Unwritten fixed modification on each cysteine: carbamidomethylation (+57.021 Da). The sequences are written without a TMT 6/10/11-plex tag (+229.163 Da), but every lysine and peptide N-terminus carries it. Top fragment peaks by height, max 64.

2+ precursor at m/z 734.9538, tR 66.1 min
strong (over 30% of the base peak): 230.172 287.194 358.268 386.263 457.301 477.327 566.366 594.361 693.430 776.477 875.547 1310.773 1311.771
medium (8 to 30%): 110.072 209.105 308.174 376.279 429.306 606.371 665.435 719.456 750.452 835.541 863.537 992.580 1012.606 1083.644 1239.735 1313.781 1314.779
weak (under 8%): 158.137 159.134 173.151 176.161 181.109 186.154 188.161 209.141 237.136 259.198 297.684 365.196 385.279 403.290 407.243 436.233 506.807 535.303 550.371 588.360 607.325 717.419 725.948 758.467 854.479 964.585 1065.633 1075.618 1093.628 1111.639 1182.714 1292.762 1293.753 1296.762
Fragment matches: y1 = 376.28, y2 = 477.33, y3 = 606.37, y4 = 719.46, y5 = 776.48, y6 = 875.55, y7 = 1012.61, y7(2+) = 506.81, y8 = 1083.64, y9 = 1182.71, b1 = 287.19, b2 = 386.26, b3 = 457.30, b4 = 594.36, b5 = 693.43, b6 = 750.45, b7 = 863.54, b8 = 992.58, b9 = 1093.63, y3-18 = 588.36, y5-18 = 758.47, y8-18 = 1065.63, b9-18 = 1075.62, a1 = 259.20, a2 = 358.27, a3 = 429.31, a4 = 566.37, a5 = 665.44, a7 = 835.54, a8 = 964.59, p-18(2+) = 725.95, internal-AH-28 = 181.11, internal-AH = 209.11, internal-HV-28 = 209.14, internal-HV = 237.14, internal-VAH = 308.17, internal-AHVG = 365.20, internal-VAHV = 407.24, imm H = 110.07, tag ion = 230.17
Sequences that fit:
- GVAHVGLETK, probability 0.99
Modified residues: only the fixed ones
Chemical formula: C60[13C]8H115N15[15N]2O18
Mass error: +7.9 ppm
Share of listed intensity explained: 83%
Backbone bonds with an ion: 9 of 9
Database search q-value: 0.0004
Species: Desulfitobacterium hafniense
Observed mass: 1467.893 Da
Residues whose order the peaks leave open: none

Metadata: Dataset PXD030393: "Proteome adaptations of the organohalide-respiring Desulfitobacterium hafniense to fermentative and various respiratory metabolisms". The biological material was derived from Desulfitobacterium hafniense DCB-2. The sample: strain: DCB-2; material: cells; extract: OFF-Gel peptide fraction; fraction: 09. Proteolytic enzyme: trypsin. Instrument = Orbitrap Fusion Lumos; fragmentation = HCD.